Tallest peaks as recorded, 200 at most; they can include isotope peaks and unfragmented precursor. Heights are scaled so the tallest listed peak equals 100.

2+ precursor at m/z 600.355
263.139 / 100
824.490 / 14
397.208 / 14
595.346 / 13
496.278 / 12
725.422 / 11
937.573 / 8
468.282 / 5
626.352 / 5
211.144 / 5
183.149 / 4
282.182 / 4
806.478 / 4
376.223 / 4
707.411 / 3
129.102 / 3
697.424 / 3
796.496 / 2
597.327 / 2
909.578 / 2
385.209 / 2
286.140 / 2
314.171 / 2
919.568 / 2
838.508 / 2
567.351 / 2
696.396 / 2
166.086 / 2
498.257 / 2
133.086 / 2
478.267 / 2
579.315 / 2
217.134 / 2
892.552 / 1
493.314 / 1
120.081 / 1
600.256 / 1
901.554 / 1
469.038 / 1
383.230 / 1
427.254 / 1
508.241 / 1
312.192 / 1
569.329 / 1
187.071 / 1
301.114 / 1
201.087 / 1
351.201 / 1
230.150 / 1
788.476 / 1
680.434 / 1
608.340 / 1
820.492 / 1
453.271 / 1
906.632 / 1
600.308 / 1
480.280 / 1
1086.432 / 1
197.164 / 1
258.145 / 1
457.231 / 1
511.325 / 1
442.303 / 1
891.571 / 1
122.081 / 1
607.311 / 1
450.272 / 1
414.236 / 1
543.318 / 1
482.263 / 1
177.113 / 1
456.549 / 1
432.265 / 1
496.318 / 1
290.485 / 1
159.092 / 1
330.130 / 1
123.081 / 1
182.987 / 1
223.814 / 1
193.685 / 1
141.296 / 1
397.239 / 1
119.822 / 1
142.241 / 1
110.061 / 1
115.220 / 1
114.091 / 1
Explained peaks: y2 = 263.139, b8 = 824.490, int(PIAD) = 397.208, int(PIADVV) = 595.346, int(PIADV) = 496.278, b7 = 725.422, b9 = 937.573, b6 = 626.352, int(PI) = 211.144, int(PI-CO) = 183.149, int(PIA) = 282.182, b8-H2O = 806.478, y3 = 376.223, b7-H2O = 707.411, a7 = 697.424, a8 = 796.496, a9 = 909.578, int(ADVV) = 385.209, int(ADV) = 286.140, int(DVV) = 314.171, b9-H2O = 919.568, y1 = 166.086, b5-H2O = 493.314, F immonium = 120.081, int(TPIA) = 383.230, int(DVVL) = 427.254, int(TPI) = 312.192, int(AD) = 187.071, b2 = 230.150, b6-H2O = 608.340, b5 = 511.325
Leading candidate: KTPIADVVLPF (0.99)
Calculated monoisotopic mass: 1198.6962 Da
Intensity explained: 79%
Backbone bonds with an ion: 7 of 10
Source protein: Acetoacetyl-CoA synthetase (sur-5, Q21166)
Position in protein: 293-303
Protein's organism: Caenorhabditis elegans
Neutral mass: 1198.695 Da
Residues whose order the peaks leave open: K1-T2, P3-A5

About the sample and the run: Biological source: Caenorhabditis elegans. Experimental condition: strain: syp-4::ha(ie29); gfp::cosa-1(meIs8); genotype: HA-tagged SYP-4, GFP-tagged COSA-1; material: meiotic nuclei from germline; time: young adult (48 hours after L1); medium: peptone-enriched nematode growth medium with E. coli OP50; treatment: bait: anti-HA antibody (SYP-4::HA); extract: anti-HA immunoprecipitation, in-gel digestion. The peptides result from digestion with chymotrypsin.